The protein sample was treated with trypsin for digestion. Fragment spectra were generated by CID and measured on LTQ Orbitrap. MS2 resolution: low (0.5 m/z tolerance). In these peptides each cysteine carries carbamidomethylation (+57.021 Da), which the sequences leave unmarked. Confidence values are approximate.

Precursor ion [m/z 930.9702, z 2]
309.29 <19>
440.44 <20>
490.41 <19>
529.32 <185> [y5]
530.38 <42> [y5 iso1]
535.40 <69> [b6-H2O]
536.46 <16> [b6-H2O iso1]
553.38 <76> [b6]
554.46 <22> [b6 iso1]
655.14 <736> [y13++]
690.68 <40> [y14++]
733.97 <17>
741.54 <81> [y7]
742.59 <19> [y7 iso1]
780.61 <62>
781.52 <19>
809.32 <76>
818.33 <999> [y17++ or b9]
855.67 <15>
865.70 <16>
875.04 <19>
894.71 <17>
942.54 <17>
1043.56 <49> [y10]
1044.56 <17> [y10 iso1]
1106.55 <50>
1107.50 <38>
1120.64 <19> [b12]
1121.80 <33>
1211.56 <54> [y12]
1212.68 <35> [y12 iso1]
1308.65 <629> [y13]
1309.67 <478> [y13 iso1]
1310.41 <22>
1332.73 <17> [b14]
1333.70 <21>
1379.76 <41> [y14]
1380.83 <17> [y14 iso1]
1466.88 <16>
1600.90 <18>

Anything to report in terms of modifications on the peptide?
No, none.

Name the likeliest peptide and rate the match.
1. ILPASAPPATSNPDPAVSR	confident

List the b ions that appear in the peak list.
b6, b12 and b14.

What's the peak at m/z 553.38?
Ion b6 is the peak at m/z 553.38: the first 6 residues (ILPASA), charge 1+.